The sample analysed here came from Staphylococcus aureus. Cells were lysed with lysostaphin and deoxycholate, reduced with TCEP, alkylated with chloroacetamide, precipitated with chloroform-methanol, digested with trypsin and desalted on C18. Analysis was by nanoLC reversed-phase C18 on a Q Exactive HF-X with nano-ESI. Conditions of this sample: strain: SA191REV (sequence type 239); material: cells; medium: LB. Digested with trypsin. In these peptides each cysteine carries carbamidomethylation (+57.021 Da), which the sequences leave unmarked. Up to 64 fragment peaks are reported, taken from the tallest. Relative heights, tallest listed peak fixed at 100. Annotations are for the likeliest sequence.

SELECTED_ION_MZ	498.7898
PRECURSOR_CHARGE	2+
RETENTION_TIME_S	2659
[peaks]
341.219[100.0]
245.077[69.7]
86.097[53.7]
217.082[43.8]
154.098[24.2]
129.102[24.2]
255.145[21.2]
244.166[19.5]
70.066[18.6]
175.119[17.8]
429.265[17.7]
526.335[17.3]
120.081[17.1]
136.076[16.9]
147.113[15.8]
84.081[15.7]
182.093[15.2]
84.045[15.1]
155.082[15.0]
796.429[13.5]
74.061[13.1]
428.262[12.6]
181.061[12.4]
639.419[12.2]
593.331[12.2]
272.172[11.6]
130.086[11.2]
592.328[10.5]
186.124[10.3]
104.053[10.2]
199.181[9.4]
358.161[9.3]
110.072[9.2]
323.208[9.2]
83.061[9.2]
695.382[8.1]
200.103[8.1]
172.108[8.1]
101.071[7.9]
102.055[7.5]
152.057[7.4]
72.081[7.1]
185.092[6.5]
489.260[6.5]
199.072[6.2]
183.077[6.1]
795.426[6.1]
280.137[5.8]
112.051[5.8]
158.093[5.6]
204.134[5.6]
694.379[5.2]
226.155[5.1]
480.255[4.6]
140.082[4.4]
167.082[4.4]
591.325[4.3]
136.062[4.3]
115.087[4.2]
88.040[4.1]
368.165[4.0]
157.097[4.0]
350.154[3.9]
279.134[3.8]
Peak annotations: 70.066 (P immonium), 84.045 (E-H2O immonium), 84.081 (K-NH3 immonium), 86.097 (L/I immonium), 88.040 (a1), 102.055 (E immonium), 129.102 (y1-H2O), 130.086 (y1-NH3), 147.113 (y1), 186.124 (internal GK), 217.082 (a2), 226.155 (y2-H2O), 244.166 (y2), 245.077 (b2), 323.208 (y3-H2O), 341.219 (y3), 358.161 (b3), 526.335 (y5), 639.419 (y6)
Putative peptide: DELIGKPPK 0.99
PTMs: none; Chemical formula: C45H77N11O14; Precursor error: -0.1 ppm; Share of listed intensity explained: 53%; Bond coverage: 6 of 8; Source protein: HPr kinase/phosphorylase (hprK, P60700); Organism: Staphylococcus aureus; Neutral mass: 995.565 Da; Residues whose order the peaks leave open: D1-E2, G5-K6